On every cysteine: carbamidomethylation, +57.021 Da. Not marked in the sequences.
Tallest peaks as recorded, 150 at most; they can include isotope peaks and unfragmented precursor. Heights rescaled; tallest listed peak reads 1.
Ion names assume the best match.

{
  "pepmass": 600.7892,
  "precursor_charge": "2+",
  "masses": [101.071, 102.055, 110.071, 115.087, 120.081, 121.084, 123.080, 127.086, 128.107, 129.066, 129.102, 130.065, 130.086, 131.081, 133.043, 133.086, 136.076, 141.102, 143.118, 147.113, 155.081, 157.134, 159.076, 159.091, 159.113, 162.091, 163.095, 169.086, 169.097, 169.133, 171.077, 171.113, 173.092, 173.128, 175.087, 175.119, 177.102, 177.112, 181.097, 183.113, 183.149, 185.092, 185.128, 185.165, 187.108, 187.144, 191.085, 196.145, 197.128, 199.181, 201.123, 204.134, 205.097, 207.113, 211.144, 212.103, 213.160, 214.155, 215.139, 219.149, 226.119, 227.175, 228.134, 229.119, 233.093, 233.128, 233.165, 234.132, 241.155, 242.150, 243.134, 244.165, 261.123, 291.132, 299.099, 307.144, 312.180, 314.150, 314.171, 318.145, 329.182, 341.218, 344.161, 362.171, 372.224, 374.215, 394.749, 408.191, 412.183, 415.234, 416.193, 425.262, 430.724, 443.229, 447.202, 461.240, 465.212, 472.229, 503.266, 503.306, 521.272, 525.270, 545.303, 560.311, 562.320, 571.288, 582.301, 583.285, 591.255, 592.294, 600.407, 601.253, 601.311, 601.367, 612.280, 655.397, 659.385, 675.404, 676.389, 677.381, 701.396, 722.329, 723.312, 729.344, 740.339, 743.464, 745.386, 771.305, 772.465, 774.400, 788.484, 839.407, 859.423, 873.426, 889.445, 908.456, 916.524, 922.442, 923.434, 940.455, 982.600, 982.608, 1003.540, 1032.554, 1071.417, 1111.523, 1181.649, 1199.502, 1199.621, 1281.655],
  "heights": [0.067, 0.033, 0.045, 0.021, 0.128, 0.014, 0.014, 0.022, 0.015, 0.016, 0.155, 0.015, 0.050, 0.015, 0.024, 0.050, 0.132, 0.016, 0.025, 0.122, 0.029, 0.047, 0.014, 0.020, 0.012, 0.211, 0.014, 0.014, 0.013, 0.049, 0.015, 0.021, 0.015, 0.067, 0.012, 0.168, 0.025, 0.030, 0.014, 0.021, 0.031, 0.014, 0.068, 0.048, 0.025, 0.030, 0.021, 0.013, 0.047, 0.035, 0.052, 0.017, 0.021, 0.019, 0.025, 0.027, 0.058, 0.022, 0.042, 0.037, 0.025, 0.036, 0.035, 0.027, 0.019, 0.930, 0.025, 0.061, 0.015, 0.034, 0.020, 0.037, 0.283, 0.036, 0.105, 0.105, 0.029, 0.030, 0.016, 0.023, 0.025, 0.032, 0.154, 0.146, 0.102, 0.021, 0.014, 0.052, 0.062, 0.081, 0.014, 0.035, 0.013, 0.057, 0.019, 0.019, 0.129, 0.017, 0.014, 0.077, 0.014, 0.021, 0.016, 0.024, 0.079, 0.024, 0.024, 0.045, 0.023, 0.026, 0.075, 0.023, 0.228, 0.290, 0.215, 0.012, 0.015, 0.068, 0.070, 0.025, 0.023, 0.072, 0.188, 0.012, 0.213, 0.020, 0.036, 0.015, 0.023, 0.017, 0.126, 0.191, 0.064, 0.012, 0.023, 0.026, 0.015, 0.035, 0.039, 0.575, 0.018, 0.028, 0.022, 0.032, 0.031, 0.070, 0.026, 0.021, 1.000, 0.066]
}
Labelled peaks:
ion	m/z
Imm-Q	101.071
Imm-F	120.081
Imm-F+i	121.084
y1-H2O	129.102
y1-NH3	130.086
internal GT-CO	131.081
Imm-C(cam)	133.043
Imm-Y	136.076
y1	147.113
internal GT	159.076
internal TV-CO	173.128
internal FG-CO	177.102
internal TV-H2O	183.113
internal TV	201.123
internal FG	205.097
internal VQ	228.134
a2	233.128
a2+i	234.132
b2	261.123
y2	307.144
internal TVQ	329.182
b3-H2O	344.161
b3	362.171
y3	408.191
b4-H2O	443.229
y4-H2O	447.202
b4	461.240
y4	465.212
b5-H2O	571.288
y5	612.280
y6-H2O	722.329
y6-NH3	723.312
y6	740.339
y7	839.407
y8-H2O	922.442
y8-NH3	923.434
y8	940.455
Proposed peptide: [Delta:H(2)C(2)]-AYTVQFGTCK [low]
Observed mass: 1199.564 Da

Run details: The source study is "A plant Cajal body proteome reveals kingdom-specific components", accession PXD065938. Species of origin: Nicotiana benthamiana. Sample conditions: material: leaf nuclear fractions and isolated Cajal bodies; extract: fluorescence-activated sorted nuclei and particles, crosslink reversed; method: label-free, Orbitrap Exploris 480, top20 HCD; pooled peak list. Peptides were generated by digestion with trypsin. Fragment m/z values are singly charged equivalents where a charge could be assigned, and as recorded otherwise.